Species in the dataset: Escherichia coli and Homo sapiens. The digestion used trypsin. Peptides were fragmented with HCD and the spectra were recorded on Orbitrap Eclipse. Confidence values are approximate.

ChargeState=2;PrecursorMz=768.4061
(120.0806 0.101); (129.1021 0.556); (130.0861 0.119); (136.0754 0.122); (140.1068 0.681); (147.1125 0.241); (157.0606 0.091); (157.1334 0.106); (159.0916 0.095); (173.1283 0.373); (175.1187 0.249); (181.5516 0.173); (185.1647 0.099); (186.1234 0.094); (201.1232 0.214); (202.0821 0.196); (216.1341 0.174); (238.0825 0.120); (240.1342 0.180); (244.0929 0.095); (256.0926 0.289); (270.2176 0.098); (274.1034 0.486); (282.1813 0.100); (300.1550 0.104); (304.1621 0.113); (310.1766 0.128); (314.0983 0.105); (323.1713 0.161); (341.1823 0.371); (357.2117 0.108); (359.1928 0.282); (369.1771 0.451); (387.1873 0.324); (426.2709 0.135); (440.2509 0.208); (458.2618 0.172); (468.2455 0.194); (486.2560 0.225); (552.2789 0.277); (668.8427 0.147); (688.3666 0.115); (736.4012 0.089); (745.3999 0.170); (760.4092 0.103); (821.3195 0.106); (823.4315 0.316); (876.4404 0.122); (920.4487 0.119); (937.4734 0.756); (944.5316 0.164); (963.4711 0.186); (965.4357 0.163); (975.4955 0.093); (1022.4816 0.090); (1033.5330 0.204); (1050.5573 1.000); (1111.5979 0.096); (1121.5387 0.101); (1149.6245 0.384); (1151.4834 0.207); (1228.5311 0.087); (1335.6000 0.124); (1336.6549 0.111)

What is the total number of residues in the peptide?
A total of 13 residues.

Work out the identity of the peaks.
* 147.1125 = y1 +K
* 310.1766 = y2 +Y
* 552.2789 = y4 +NQ
* 736.4012 = y5 +K[Propionyl]
* 823.4315 = y6 +S
* 937.4734 = y7 +N
* 1050.5573 = y8 +I
* 1149.6245 = y9 +V
* 274.1034 = b3 +EGS
* 387.1873 = b4 +L
* 486.2560 = b5 +V
* 129.1021 = y1-H2O
* 130.0861 = y1-NH3
* 920.4487 = y7-NH3
* 1033.5330 = y8-NH3
* 256.0926 = b3-H2O
* 369.1771 = b4-H2O
* 468.2455 = b5-H2O
* 359.1928 = a4
* 458.2618 = a5
* 173.1283 = int SL-CO
* 201.1232 = int SL
* 202.0821 = int NS
* 357.2117 = int GSLV
* 136.0754 = Imm-Y

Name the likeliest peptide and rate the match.
EGSLVINSK[Propionyl]NQYK
Estimated probability: 90%

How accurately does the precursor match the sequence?
Calculated m/z 768.4068 implies an error of -1.0 ppm.

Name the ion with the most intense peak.
The ion y8 accounts for m/z 1050.5573: the last 8 residues (INSKNQYK), charge 1+.